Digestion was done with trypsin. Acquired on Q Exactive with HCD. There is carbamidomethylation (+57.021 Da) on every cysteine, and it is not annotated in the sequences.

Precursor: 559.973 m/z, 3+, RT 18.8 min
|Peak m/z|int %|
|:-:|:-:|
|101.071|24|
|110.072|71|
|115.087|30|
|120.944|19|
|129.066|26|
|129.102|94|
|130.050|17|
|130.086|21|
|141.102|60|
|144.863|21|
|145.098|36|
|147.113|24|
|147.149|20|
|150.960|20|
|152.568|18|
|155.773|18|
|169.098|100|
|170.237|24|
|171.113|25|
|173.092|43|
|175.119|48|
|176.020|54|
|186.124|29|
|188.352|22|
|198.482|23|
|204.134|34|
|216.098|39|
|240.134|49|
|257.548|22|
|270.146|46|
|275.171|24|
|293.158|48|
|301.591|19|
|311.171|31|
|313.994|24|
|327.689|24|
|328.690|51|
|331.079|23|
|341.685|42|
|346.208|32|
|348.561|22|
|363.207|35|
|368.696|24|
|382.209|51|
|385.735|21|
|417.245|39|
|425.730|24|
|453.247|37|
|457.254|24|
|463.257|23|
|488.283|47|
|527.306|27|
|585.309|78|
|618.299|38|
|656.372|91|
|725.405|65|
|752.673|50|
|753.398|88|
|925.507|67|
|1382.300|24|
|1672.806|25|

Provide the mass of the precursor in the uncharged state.
First m/z − 1.00728, then × 3: 1676.897 Da.

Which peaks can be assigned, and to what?
y1-H2O	129.102
y8	656.372
b7	753.398
b5	585.309
y11	925.507
a7	725.405
int. PAAAA	382.209
y8^2+	328.690
int. APA	240.134
b5^2+	293.158
y6	488.283
int. PAT	270.146
b2	173.092
b6^2+	341.685
y5	417.245
int. PAAAAA	453.247
a2	145.098
y2	204.134
y4	346.208
int. PAAA	311.171
y2-H2O	186.124
immonium Q	101.071
b4	457.254
b8^2+	425.730
y1	147.113
y3	275.171
y11^2+	463.257
y1-NH3	130.086

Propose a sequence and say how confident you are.
ATQRQPAPATPAAAAAGK [confident]

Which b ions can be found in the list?
b2, b4, b5, b6, b7 and b8.